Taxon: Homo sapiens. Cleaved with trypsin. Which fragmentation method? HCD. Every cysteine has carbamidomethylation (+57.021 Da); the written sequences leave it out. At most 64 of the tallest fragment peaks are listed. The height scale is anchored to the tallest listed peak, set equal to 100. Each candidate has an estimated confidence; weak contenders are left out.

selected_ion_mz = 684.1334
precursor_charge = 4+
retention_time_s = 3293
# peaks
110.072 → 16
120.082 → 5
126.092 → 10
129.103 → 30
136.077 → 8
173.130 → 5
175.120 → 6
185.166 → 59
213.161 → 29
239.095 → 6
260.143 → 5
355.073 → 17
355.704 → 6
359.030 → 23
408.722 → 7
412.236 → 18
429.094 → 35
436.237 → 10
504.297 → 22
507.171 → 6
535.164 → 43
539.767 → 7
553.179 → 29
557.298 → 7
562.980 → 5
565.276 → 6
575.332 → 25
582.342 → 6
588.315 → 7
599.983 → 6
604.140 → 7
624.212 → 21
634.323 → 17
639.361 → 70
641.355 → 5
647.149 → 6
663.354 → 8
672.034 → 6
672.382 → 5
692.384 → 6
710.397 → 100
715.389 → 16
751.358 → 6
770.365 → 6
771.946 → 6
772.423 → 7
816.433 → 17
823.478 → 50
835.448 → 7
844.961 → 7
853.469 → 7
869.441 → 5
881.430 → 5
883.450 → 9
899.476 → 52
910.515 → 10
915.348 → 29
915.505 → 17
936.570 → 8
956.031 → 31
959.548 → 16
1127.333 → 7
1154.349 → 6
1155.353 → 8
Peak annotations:
110.072: imm. H
129.103: y1-H2O
136.077: imm. Y
185.166: internal VL-CO
213.161: internal VL
355.704: y8^2
408.722: b7^2
412.236: y4
557.298: b14^3
582.342: y6
599.983: b15^3
639.361: y7
710.397: y8
715.389: y14^2
771.946: y15^2
816.433: b7
823.478: y9
835.448: b14^2
844.961: y16-NH3^2
853.469: y16^2
899.476: b15^2
915.505: b8
936.570: y10
956.031: b16^2
959.548: y18^2
Candidate sequences:
#1 (+42.01)-MKDSALKVLYLHNNQLLAGGLHAGK (confidence 0.85)
Monoisotopic mass: 2732.4796 Da
Source protein: Interleukin-36 receptor antagonist protein (IL36RN, Q9UBH0)
Organism: Homo sapiens